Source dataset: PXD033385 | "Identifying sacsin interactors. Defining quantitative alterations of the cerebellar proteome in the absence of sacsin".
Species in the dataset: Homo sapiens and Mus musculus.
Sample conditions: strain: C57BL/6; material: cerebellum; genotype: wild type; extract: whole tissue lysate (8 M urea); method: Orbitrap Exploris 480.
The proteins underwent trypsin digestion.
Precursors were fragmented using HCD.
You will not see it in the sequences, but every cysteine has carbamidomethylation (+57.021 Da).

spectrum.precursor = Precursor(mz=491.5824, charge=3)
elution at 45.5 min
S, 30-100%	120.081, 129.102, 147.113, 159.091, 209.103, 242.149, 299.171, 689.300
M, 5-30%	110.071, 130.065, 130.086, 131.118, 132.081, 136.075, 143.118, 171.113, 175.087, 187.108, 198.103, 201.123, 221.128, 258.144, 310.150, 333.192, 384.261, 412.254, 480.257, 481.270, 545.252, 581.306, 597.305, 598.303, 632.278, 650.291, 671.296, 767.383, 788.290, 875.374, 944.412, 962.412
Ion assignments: 129.102: y1-H2O+; 130.086: y1-NH3+; 143.118: int GI-CO; 147.113: y1+; 159.091: immonium W; 171.113: int GI; 187.108: int VS; 242.149: b2+; 258.144: y2-NH3+; 299.171: b3+; 384.261: a4+; 412.254: b4+; 632.278: y6+; 671.296: y7-H2O+; 689.300: y7+; 875.374: y8+; 944.412: y9-H2O+; 962.412: y9+
Sequences that fit: {"LQGIVSWGS(-h2o)GCAQK": "about even, 50%", "something unlisted": "about even, 50%"}
Observed mass: 1471.725 Da